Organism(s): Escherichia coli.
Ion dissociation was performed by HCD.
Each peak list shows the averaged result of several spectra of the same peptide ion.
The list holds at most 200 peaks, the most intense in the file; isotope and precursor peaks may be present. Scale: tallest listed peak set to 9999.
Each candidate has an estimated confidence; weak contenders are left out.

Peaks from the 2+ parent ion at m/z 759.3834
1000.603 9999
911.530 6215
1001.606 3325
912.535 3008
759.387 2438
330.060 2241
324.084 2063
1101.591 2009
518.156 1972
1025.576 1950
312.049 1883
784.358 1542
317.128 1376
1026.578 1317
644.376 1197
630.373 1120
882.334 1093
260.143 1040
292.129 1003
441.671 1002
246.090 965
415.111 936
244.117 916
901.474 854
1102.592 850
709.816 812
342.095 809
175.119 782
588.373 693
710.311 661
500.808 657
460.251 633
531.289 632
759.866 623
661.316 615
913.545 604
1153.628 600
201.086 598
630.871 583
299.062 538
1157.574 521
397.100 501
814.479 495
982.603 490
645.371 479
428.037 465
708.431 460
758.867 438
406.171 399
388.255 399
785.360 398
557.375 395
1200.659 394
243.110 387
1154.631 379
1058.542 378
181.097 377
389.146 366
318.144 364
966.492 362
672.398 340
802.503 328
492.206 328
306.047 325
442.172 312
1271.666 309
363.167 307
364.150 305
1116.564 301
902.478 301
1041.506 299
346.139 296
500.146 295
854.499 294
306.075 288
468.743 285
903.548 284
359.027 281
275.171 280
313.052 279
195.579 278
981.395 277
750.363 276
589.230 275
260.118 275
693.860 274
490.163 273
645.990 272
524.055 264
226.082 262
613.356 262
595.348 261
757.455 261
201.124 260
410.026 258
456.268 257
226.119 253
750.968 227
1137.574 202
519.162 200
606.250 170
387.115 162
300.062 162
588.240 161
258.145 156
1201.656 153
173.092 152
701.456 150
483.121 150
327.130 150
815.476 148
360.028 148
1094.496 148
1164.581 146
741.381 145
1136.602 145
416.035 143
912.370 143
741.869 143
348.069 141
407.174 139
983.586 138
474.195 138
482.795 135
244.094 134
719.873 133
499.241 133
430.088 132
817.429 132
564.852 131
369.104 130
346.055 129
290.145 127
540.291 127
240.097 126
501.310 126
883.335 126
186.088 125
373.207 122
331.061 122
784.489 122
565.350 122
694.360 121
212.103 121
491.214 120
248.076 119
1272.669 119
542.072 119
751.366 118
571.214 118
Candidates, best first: {"EAYQN(deam)PGILAAVDR": "fairly confident"}
Modified residues: deamidation on N5
Chemical formula: C66H104N18O23
Theoretical neutral mass: 1516.7522 Da
Share of listed intensity explained: 22%
From protein: tRNA-dihydrouridine(20/20a) synthase (dusA, P32695)
Position in protein: 250-263
Order not fixed by the main ion series: E1-A2, A11-V12
Peaks accounted for: 173.092 -> a2 | 175.119 -> y1 | 201.086 -> b2 | 290.145 -> y2 | 346.139 -> b3-H2O | 363.167 -> internal AYQ | 364.150 -> b3 | 456.268 -> y9++ | 460.251 -> y4 | 474.195 -> b4-H2O | 492.206 -> b4 | 531.289 -> y5 | 589.230 -> b5-H2O | 644.376 -> y6 | 645.371 -> y6 isotope | 757.455 -> y7 | 759.387 -> p++ | 814.479 -> y8 | 815.476 -> y8 isotope | 911.530 -> y9 | 912.535 -> y9 isotope | 913.545 -> y9 2nd isotope | 1136.602 -> y11-H2O